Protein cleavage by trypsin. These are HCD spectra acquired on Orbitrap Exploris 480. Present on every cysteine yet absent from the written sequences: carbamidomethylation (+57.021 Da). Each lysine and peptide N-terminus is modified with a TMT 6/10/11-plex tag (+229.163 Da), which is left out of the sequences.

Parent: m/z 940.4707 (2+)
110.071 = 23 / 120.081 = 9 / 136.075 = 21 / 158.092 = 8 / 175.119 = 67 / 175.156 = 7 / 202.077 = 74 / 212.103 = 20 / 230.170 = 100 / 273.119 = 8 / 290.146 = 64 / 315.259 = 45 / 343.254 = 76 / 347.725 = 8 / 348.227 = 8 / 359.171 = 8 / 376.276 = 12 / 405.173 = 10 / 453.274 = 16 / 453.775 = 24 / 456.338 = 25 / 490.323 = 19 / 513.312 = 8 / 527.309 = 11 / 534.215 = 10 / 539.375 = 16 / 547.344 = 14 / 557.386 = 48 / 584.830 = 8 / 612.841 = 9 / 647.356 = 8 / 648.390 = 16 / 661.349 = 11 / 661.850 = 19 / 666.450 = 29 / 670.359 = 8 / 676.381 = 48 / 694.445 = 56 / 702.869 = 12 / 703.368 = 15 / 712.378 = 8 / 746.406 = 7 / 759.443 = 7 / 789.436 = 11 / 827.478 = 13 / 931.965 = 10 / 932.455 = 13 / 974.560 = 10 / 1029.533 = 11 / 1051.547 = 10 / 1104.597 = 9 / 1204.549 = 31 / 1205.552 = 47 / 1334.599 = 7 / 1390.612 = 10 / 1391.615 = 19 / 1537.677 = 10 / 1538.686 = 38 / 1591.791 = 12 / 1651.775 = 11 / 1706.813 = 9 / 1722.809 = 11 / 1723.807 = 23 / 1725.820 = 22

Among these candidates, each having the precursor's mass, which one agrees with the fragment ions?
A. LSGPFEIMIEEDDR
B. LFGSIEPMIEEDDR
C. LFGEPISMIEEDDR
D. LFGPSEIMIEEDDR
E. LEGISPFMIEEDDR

C
Tally of matched b and y ions: 7 for A, 10 for B, 12 for C, 10 for D and 7 for E.

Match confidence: near certain
Annotation:
120.08: Imm-F
158.09: y1-NH3
175.12: y1
230.17: whole tag
273.12: y2-NH3
290.15: y2
315.26: a1
343.25: b1
405.17: y3
490.32: b2
534.22: y4
547.34: b3
648.39: a4
676.38: b4
1104.60: b8
1204.55: y10
1390.61: y12
1537.68: y13